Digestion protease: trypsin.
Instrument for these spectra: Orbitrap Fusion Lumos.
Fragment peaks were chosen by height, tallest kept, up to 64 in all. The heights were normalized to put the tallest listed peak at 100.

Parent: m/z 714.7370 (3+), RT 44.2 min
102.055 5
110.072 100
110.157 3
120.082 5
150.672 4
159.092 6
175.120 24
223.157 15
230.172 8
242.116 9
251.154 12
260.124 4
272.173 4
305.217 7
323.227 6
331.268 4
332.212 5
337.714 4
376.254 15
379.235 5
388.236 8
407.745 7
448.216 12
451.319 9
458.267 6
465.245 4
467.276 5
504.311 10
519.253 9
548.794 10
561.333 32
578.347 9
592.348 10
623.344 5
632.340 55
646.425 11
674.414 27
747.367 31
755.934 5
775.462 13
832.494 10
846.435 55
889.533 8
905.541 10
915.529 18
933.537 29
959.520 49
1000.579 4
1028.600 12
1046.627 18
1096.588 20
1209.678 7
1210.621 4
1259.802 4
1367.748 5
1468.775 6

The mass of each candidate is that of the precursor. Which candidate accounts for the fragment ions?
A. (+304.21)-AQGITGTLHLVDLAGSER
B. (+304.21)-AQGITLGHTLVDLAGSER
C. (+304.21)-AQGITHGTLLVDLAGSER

Option A. Matched b and y ions per candidate: 22 for A, 16 for B and 16 for C.

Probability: 99%
What each peak is: 110.072 [imm. H], 632.340 [y6], 846.435 [y8], 959.520 [y9], 561.333 [b3], 747.367 [y7], 933.537 [b7], 674.414 [b4], 175.120 [y1], 1096.588 [y10], 915.529 [b7-H2O], 1046.627 [b8], 223.157 [internal-LH-CO], 376.254 [b1], 775.462 [b5], 251.154 [internal-LH], 1028.600 [b8-H2O], 448.216 [y4], 646.425 [a4], 832.494 [b6], 504.311 [b2], 905.541 [a7], 592.348 [b9^2], 548.794 [y10^2], 242.116 [internal-TGT-H2O], 519.253 [y5], 1209.678 [y11], 305.217 [cleaved tag], 1468.775 [y14], 102.055 [imm. E], 755.934 [b12^2], 1367.748 [y13], 465.245 [internal-HLVD], 260.124 [internal-TGT]